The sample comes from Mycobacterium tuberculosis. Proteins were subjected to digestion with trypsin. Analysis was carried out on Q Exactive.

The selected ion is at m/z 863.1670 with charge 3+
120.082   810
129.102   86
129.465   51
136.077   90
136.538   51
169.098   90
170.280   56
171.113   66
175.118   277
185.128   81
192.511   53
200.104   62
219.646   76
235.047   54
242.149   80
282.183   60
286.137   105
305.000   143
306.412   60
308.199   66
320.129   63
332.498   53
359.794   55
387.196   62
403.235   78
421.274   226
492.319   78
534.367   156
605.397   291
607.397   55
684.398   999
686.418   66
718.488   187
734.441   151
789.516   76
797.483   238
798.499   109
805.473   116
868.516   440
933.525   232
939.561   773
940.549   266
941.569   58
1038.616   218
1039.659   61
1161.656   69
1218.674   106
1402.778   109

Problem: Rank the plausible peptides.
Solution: LAPPLIIAEAQLDGFVAALPAILDR
Est. probability: 99%

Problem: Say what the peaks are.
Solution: 684.398 -> y6 | 120.082 -> immonium F | 939.561 -> y9 | 868.516 -> y8 | 605.397 -> b6 | 175.118 -> y1 | 797.483 -> y7 | 1038.616 -> y10 | 718.488 -> b7 | 1402.778 -> b14 | 286.137 -> internal LDG | 169.098 -> internal AP | 185.128 -> b2 | 242.149 -> internal QL | 492.319 -> b5 | 403.235 -> y3 | 789.516 -> b8 | 171.113 -> internal VA | 200.104 -> internal AQ | 282.183 -> b3

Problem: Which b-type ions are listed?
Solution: b2, b3, b5, b6, b7, b8 and b14.

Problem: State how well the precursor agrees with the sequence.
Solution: The mass error is +0.3 ppm, as the calculated m/z is 863.1668.

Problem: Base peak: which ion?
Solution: m/z 684.398, ion y6, the last 6 residues (PAILDR), charge 1+.